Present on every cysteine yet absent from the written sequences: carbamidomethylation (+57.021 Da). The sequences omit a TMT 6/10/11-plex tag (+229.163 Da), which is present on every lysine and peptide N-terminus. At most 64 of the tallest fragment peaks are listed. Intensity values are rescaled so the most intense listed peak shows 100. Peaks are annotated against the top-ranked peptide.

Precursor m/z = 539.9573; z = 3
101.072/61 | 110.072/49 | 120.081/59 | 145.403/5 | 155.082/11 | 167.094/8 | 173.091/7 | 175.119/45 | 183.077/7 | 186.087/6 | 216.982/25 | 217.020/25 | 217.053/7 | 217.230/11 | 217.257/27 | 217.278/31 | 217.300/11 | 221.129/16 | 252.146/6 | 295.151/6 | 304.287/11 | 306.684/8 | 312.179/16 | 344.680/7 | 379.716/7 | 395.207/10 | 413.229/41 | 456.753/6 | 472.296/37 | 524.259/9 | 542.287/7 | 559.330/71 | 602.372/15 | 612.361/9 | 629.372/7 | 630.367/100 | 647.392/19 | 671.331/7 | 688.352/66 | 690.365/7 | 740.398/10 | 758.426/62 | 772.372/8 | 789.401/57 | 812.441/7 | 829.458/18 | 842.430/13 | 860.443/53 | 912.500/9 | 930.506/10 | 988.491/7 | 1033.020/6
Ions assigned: 175.119 = y(1) +R, 312.179 = y(2) +H, 413.229 = y(3) +T, 688.352 = y(5) +FQ, 344.680 = y(5)++, 789.401 = y(6) +T, 395.207 = y(6)++, 860.443 = y(7) +A, 988.491 = y(8) +Q, 472.296 = b(2) +LE, 559.330 = b(3) +S, 630.367 = b(4) +A, 758.426 = b(5) +Q, 829.458 = b(6) +A, 930.506 = b(7) +T, 295.151 = y(2)-NH3, 524.259 = y(4)-NH3, 671.331 = y(5)-NH3, 772.372 = y(6)-NH3, 842.430 = y(7)-H2O, 612.361 = b(4)-H2O, 812.441 = b(6)-NH3, 912.500 = b(7)-H2O, 602.372 = a(4), 155.082 = int. AT-H2O, 173.091 = int. AT, 101.072 = Q immonium, 110.072 = H immonium, 120.081 = F immonium
Putative peptide: LESAQATFQTHR [99%]
Mods: only the fixed ones; Formula: C67[13C]4H113N20[15N]O22; Precursor error: +1.7 ppm; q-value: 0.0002; Observed mass: 1616.850 Da; Stretches of unproven order: L1-E2, F8-Q9

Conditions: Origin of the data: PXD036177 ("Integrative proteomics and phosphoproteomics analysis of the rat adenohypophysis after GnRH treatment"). Sample origin: Rattus norvegicus. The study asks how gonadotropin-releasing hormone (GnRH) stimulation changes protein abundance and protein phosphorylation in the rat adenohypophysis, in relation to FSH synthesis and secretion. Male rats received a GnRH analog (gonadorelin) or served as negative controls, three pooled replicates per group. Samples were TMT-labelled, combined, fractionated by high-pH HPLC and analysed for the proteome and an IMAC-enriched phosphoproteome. Recorded for this sample: material: adenohypophysis; multiplexed conditions: negative control and GnRH (gonadorelin) treated. Protease for the digest: trypsin. Instrument and fragmentation method: Q Exactive HF, HCD.